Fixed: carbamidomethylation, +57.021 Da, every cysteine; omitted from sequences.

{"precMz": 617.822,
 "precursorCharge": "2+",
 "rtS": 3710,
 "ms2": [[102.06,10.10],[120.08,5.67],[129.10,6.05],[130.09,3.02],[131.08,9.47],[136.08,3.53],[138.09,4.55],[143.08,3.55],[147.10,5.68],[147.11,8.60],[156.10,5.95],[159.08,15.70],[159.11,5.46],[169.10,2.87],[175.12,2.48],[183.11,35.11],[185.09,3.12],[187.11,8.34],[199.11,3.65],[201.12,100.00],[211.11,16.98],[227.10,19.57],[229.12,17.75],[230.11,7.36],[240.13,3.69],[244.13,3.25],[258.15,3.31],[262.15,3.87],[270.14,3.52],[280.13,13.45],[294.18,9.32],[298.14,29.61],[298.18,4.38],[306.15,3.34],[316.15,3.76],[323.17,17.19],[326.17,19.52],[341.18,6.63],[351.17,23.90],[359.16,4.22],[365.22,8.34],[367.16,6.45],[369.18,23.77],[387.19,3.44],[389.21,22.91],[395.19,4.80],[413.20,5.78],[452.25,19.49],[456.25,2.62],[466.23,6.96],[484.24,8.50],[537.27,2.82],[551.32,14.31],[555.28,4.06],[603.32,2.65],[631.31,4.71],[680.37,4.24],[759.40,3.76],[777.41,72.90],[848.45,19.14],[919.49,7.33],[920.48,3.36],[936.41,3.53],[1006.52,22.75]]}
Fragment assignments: 147.11: y1+, 294.18: y2+, 365.22: y3+, 452.25: y4+, 551.32: y5+, 680.37: y6+, 777.41: y7+, 389.21: y7++, 848.45: y8+, 919.49: y9+, 1006.52: y10+, 229.12: b2+, 316.15: b3+, 387.19: b4+, 555.28: b6+, 129.10: y1-H2O+, 130.09: y1-NH3+, 759.40: y7-H2O+, 211.11: b2-H2O+, 298.14: b3-H2O+, 369.18: b4-H2O+, 537.27: b6-H2O+, 102.06: a1+, 201.12: a2+, 131.08: SA-CO internal, 143.08: AA internal, 159.08: SA internal, 159.11: VS-CO internal, 169.10: AP internal, 187.11: VS internal, 199.11: PE-CO internal, 227.10: PE internal, 230.11: SAA internal, 240.13: AAP internal, 258.15: VSA internal, 306.15: SAF internal, 326.17: PEV internal, 413.20: PEVS internal, 484.24: PEVSA internal, 631.31: PEVSAF internal, 120.08: imm. F
Possible peptides:
1. EVSAAPEVSAFK - 99%
Bond coverage: 10 of 11
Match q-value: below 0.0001
Protein: MIR domain-containing protein (CHLRE_16g665450v5, A0A2K3CTW4)
Protein's organism: Chlamydomonas reinhardtii
Measured neutral mass: 1233.629 Da
Order not fixed by the main ion series: E1-V2

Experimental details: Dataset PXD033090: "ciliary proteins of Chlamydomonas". The sample was taken from Chlamydomonas reinhardtii. Cilia isolated by pH shock deciliation and sucrose gradient; RIPA lysis, acetone precipitation, reduction/alkylation, trypsin digestion in SDC; nano-LC C18 (EASY-nLC1200) on Q Exactive HF-X, DDA top 20 HCD; label-free quantification. Digestion of the proteins employed trypsin. Which fragmentation method? HCD.